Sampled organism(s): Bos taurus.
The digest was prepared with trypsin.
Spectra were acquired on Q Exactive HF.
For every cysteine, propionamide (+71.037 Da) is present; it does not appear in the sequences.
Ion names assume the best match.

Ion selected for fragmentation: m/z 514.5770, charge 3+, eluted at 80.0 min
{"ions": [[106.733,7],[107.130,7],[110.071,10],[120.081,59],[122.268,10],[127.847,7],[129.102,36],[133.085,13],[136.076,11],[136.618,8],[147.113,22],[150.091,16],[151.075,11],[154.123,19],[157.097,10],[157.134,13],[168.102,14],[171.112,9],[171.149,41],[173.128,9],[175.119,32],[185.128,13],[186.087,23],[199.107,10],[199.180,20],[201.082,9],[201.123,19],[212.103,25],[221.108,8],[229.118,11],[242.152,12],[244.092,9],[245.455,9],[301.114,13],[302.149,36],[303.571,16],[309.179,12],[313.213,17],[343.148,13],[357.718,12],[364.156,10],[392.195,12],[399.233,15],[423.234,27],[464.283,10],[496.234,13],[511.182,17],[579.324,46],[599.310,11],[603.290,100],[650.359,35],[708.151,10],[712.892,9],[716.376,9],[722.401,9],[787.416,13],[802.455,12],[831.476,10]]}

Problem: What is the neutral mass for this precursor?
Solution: Applying (m/z − 1.00728) × 3 yields 1540.709 Da.

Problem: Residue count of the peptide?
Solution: 13 residues long.

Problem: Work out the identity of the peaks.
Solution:
603.29,y5
120.08,immonium F
302.15,y5²⁺
129.10,y1-H2O
147.11,y1
511.18,b4
787.42,y7
392.20,y3
716.38,y6

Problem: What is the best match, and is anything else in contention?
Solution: DTFM[Oxidation]MIALPNMNK
Estimated confidence: 90%
Close rivals: DTFMM[Oxidation]IALPNMNK (prob. 10%)
These differ only in where the modification sits.

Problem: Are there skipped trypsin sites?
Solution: No site was missed.

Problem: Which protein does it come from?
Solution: Kynurenine 3-monooxygenase (KMO, A0A3Q1M294), residues 219 to 231.

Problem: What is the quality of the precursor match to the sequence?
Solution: Against the calculated m/z of 514.5769, the error is +0.2 ppm.

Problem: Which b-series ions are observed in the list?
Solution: b4.